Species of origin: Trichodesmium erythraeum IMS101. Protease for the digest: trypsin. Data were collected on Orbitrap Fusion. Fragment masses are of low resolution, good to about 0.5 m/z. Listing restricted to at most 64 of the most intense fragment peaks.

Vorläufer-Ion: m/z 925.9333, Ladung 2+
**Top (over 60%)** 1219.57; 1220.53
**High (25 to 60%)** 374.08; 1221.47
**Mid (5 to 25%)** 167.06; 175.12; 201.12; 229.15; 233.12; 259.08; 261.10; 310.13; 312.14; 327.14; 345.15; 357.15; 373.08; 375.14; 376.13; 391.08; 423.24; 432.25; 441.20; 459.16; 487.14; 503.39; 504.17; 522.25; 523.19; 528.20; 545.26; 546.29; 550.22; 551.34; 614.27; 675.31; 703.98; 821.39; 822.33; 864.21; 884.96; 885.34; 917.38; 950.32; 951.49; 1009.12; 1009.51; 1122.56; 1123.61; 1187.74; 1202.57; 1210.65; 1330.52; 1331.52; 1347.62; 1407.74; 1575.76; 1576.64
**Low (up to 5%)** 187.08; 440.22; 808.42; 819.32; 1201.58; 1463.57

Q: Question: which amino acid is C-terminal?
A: Arginine, written R.

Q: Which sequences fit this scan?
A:
1. QM(+15.99)DLQPGDEFEISLGR | confident

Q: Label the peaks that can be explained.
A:
* 175.12 = y(1)
* 259.08 = b(2)-NH3
* 327.14 = y(3)-H2O
* 345.15 = y(3)
* 373.08 = b(3)-H2O
* 374.08 = b(3)-NH3
* 375.14 = b(3)-NH3 iso1
* 391.08 = b(3)
* 432.25 = y(4)
* 487.14 = b(4)-NH3
* 504.17 = b(4)
* 528.20 = y(5)-NH3
* 545.26 = y(5)
* 614.27 = b(5)-H2O
* 821.39 = y(7)
* 950.32 = y(8)
* 951.49 = y(8) iso1
* 1122.56 = y(10)
* 1123.61 = y(10) iso1
* 1201.58 = y(11)-H2O
* 1202.57 = y(11)-NH3
* 1219.57 = y(11)
* 1220.53 = y(11) iso1
* 1330.52 = y(12)-NH3
* 1347.62 = y(12)
* 1575.76 = y(14)
* 1576.64 = y(14) iso1

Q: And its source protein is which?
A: Transcriptional regulator AbrB (Tery_1859, Q114F9), residues 99 to 114.

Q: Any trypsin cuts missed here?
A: Count: 0.